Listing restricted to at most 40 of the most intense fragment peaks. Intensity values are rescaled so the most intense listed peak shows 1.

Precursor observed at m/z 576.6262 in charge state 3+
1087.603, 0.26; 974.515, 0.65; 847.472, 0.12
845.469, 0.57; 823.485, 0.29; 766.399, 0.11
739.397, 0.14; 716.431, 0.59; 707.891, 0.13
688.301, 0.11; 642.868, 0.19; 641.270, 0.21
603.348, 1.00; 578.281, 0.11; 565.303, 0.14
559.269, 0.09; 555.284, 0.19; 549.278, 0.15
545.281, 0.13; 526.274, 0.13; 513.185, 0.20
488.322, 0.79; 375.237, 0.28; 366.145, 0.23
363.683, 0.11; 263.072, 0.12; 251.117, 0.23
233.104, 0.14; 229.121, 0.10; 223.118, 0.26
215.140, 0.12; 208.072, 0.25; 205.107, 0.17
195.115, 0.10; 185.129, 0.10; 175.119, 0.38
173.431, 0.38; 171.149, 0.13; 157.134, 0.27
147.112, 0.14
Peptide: (+26)-SHDM(ox)KIEELDLTVR (fairly confident, 90%)
Calculated monoisotopic mass: 1726.8560 Da
Precursor error: +0.5 ppm
Intensity explained: 63%
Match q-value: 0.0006
Taxon: Fusobacterium nucleatum
Neutral mass: 1726.857 Da
Residues whose order the peaks leave open: S1-H2, T12-V13
Fragment annotation:
m/z 603.348: y5
m/z 488.322: y4
m/z 974.515: y8
m/z 716.431: y6
m/z 845.469: y7
m/z 175.119: y1
m/z 375.237: y3
m/z 223.118: a2
m/z 1087.603: y9
m/z 366.145: b3
m/z 251.117: b2
m/z 641.270: b5
m/z 513.185: b4
m/z 233.104: b2-H2O
m/z 215.140: internal-LT
m/z 263.072: internal-DM(ox)
m/z 229.121: internal-LD

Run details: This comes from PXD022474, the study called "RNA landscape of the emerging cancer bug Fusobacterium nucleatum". The sample was prepared from Fusobacterium nucleatum subsp. nucleatum ATCC 23726. The sample: strain: ATCC 23726. Cleavage enzyme: trypsin. The measurements used Orbitrap Fusion as the mass spectrometer and HCD for fragmentation.